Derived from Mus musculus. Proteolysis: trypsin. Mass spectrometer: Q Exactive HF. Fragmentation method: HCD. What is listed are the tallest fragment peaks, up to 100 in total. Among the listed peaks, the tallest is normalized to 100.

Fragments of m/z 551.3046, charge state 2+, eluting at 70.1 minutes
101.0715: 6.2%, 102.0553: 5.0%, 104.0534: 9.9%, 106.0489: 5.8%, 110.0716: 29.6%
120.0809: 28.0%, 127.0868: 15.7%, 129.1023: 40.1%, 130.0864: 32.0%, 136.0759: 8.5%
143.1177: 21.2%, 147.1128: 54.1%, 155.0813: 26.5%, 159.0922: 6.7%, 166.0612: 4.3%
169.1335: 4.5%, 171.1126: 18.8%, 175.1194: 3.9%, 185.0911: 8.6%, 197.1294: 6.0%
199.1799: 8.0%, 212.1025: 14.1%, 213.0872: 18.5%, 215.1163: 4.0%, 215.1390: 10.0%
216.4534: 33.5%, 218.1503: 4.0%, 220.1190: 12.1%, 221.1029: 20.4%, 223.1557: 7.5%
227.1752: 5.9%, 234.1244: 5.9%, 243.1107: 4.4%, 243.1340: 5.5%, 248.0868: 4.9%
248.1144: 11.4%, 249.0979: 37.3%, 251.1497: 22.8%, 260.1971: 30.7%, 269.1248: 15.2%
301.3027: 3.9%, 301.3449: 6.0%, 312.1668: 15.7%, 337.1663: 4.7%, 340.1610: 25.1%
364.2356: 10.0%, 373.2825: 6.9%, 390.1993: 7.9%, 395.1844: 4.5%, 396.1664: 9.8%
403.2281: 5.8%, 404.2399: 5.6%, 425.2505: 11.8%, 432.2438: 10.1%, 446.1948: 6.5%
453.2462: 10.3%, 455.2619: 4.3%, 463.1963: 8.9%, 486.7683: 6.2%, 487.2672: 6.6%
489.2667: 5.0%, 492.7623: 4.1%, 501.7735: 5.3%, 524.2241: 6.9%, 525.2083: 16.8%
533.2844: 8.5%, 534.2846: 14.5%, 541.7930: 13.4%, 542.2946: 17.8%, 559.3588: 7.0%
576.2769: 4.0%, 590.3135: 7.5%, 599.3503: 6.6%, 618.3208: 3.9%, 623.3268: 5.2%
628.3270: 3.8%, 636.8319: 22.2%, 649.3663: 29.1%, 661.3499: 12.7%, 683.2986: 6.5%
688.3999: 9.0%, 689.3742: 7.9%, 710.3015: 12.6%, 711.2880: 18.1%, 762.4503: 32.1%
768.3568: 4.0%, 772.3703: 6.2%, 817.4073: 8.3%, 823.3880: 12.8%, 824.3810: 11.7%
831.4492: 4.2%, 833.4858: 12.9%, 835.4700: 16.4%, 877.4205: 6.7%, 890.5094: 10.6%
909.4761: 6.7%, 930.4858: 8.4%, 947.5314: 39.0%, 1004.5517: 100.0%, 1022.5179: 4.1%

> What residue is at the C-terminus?
The residue is valine (V).

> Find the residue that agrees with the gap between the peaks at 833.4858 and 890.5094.
Delta = 57.0236; match: glycine (G) (residue mass 57.0215).

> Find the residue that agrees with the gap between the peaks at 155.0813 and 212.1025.
The residue mass of glycine (G) is 57.0215, which matches the gap of 57.0212.

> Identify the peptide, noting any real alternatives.
PGGGALVFREV, 0.99

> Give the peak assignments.
1004.55 = y10; 947.53 = y9; 762.45 = y6; 649.37 = y5; 120.08 = immonium F; 155.08 = b2; 340.16 = b5; 127.09 = a2; 312.17 = a5; 269.12 = b4; 212.10 = b3; 833.49 = y7; 425.25 = a6; 890.51 = y8; 453.25 = b6; 403.23 = y3; 102.06 = immonium E; 243.11 = int. GGGA; 492.76 = b10(2+)

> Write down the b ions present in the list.
b2, b3, b4, b5, b6 and b10.